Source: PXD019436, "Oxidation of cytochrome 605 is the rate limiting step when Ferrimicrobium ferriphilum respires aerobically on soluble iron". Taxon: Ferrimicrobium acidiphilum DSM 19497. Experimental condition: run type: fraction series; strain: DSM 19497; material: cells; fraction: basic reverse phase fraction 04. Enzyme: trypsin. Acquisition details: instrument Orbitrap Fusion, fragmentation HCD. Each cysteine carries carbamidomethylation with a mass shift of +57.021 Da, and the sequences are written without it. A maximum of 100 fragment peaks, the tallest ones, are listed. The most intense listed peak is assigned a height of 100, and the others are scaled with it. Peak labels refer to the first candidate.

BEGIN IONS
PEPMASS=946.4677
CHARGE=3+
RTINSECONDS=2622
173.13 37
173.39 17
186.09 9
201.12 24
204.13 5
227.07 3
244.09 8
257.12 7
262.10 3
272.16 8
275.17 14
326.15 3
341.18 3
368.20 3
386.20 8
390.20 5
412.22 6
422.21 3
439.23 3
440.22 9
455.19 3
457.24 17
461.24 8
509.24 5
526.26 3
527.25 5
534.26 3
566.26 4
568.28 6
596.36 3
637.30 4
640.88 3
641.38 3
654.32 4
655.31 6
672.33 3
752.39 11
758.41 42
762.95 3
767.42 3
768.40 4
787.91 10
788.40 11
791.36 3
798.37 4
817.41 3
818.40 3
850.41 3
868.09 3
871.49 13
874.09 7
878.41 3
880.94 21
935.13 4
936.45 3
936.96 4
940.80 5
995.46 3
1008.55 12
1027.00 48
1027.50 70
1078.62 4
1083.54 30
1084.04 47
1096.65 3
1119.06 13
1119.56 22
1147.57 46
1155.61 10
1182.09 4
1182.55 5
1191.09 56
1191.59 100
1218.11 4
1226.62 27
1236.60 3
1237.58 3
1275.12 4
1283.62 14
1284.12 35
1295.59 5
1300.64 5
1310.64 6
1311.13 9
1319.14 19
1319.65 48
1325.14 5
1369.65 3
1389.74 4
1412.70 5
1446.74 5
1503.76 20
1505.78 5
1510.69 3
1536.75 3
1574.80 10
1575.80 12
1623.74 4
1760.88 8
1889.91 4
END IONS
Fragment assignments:
y23++ isotope	1191.59
y19++ isotope	1027.50
y23++	1191.09
y19++	1027.00
y26++ isotope	1319.65
y20++ isotope	1084.04
y22++	1147.57
y8	758.41
a2	173.13
y25++ isotope	1284.12
y20++	1083.54
b2	201.12
y21++ isotope	1119.56
y17++	880.94
y15	1503.76
y26++	1319.14
b5	457.24
y25++	1283.62
y3	275.17
y21++	1119.06
y9	871.49
y16 isotope	1575.80
y10	1008.55
y16++ isotope	788.40
y15++	752.39
y16++	787.91
y11	1155.61
y16	1574.80
b5-NH3	440.22
AN internal	186.09
y5	461.24
DAG internal	244.09
b4	386.20
y17	1760.88
b3	272.16
ANA internal	257.12
b8-NH3	655.31
precursor-NH3+++	940.80
y14	1446.74
y4	390.20
b6-NH3	527.25
y2	204.13
y18-H2O++ isotope	936.96
y18	1889.91
b8-H2O	654.32
b9-NH3	768.40
y23-H2O++	1182.09
y25-NH3++	1275.12
b5-H2O	439.23
b4-H2O	368.20
b8	672.33
y18-H2O++	936.45
b6-H2O	526.26
Best match: SIANASGALYEWAGGYAFHLPTVADAGK (99%)
Modifications: none; Elemental formula: C130H189N33O39; Monoisotopic mass: 2836.3820 Da; Mass error: -0.3 ppm; Bond coverage: 21 of 27; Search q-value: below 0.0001; Measured neutral mass: 2836.381 Da; Termini: one end was not made by the enzyme